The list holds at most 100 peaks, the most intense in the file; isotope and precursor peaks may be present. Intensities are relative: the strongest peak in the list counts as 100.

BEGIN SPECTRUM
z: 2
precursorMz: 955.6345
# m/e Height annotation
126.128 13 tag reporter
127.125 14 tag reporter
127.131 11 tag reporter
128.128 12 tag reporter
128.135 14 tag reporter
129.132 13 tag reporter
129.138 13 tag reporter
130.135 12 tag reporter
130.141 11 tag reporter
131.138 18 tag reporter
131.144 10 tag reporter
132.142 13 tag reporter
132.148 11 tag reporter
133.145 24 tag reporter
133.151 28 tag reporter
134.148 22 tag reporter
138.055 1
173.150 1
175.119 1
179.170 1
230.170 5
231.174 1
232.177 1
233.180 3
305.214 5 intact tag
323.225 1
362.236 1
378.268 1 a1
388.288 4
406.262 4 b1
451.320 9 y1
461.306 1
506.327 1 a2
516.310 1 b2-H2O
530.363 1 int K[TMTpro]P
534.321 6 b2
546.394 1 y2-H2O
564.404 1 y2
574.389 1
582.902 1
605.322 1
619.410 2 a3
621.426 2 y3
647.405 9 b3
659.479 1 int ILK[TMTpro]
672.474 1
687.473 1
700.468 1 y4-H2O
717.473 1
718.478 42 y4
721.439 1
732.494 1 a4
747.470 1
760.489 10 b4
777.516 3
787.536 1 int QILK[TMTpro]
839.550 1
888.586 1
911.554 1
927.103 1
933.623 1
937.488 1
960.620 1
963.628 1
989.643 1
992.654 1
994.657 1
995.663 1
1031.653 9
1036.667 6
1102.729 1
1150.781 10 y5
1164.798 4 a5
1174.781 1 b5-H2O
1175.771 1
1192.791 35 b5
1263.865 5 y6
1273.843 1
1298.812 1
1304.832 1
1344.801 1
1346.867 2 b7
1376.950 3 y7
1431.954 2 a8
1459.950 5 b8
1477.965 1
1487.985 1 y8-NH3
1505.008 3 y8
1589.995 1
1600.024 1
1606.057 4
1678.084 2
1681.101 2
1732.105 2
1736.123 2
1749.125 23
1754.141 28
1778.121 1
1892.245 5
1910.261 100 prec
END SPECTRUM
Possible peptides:
1) [TMTpro]-TQILK[TMTpro]PGIK[TMTpro] - 99%
Chemical formula: C70[13C]21H159N15[15N]6O21; Matched intensity: 81%; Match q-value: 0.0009; Protein match: Non-selective voltage-gated ion channel VDAC1 (VDAC1, A0A9F2W7P8); Location: 290-298; Neutral mass: 1909.254 Da; Cleavage: one end was not made by the enzyme

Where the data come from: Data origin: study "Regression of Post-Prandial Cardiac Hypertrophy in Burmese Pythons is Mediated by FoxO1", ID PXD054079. The sample analysed here came from Python bivittatus. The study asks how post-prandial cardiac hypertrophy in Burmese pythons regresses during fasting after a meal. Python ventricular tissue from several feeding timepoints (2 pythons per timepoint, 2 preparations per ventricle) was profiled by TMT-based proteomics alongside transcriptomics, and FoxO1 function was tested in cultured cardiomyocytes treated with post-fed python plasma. Sample conditions: material: heart ventricle tissue; mixed: pooled feeding timepoints (TMT multiplex). Proteins were digested with trypsin. Acquisition was done on Q Exactive HF-X. The peak lists were processed by MaxQuant, which moves fragments of known charge to their 1+ m/z.